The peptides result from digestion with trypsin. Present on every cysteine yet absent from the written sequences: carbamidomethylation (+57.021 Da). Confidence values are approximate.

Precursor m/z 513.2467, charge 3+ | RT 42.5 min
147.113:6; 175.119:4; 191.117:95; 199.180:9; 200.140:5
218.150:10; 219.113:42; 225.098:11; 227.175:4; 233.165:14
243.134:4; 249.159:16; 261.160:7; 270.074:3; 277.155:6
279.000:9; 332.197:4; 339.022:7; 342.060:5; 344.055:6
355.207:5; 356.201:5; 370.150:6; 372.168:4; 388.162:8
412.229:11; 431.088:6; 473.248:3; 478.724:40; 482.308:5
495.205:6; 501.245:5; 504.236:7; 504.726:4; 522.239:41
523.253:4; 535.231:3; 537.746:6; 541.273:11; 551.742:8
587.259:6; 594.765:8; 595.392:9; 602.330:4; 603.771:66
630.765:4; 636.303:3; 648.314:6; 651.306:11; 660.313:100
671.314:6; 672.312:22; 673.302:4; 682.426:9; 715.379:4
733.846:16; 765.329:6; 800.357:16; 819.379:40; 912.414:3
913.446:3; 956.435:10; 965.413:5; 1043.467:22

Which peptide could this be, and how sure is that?
AFLYSHFMEGHAK
Est. probability: 99%

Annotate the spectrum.
147.11 → y1 +K
218.15 → y2 +A
355.21 → y3 +H
412.23 → y4 +G
541.27 → y5 +E
672.31 → y6 +M
819.38 → y7 +F
956.44 → y8 +H
478.72 → y8^2
1043.47 → y9 +S
522.24 → y9^2
603.77 → y10^2 +Y
660.31 → y11^2 +L
733.85 → y12^2 +F
219.11 → b2 +AF
332.20 → b3 +L
200.14 → y2-H2O
594.77 → y10-H2O^2
651.31 → y11-H2O^2
191.12 → a2
225.10 → int(SH)
233.17 → int(FL-CO)
249.16 → int(LY-CO)
261.16 → int(FL)
277.16 → int(LY)
370.15 → int(YSH-H2O)
372.17 → int(SHF)
388.16 → int(YSH)
501.25 → int(LYSH)
535.23 → int(YSHF)

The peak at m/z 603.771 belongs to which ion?
You are looking at y10^2 at m/z 603.771, which corresponds to the last 10 residues (YSHFMEGHAK), charge 2+.

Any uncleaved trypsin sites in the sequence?
There are none.

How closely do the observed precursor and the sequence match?
Against the calculated m/z of 513.2467, the error is -0.1 ppm.